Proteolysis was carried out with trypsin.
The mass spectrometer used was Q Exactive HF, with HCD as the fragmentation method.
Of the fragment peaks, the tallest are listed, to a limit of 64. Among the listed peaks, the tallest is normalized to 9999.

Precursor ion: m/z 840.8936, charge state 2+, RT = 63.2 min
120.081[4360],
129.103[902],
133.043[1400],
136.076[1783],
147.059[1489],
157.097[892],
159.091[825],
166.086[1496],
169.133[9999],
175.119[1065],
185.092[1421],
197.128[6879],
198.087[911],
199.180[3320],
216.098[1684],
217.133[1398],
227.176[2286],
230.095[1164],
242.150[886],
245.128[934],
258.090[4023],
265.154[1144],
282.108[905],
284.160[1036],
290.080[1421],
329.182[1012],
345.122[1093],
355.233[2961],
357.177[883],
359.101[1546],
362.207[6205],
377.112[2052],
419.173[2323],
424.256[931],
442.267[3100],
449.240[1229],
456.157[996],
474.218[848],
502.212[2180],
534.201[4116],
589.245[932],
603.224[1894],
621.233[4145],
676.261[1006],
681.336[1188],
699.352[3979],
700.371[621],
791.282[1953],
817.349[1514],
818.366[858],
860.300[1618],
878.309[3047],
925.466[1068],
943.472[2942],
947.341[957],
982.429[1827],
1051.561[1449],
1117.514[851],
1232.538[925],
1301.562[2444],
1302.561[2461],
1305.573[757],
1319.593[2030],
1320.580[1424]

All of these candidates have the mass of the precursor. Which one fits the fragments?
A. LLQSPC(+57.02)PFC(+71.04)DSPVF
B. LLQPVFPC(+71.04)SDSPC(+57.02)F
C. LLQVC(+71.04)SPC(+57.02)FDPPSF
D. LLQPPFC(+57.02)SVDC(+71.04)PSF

The answer is A. Matches among the b and y ions: 13 for A, 3 for B, 3 for C and 4 for D.

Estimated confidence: fairly confident
Annotated peaks:
120.081,imm F
133.043,imm C(cam)
166.086,y1
199.180,a2
227.176,b2
265.154,y2
284.160,int SPV
329.182,int LQS
345.122,int SPC(+57.02)
355.233,b3
359.101,int C(+71.04)DS-18
362.207,y3
377.112,int C(+71.04)DS
419.173,int PFC(+71.04)
424.256,b4-18
442.267,b4
449.240,y4
502.212,int PC(+57.02)PF
534.201,int PFC(+71.04)D
621.233,int PFC(+71.04)DS
676.261,int PC(+57.02)PFC(+71.04)
681.336,b6-18
699.352,b6
791.282,int PC(+57.02)PFC(+71.04)D
925.466,b8-18
943.472,b8
982.429,y8
1117.514,b9
1232.538,b10
1301.562,b11-18
1302.561,b11-17
1319.593,b11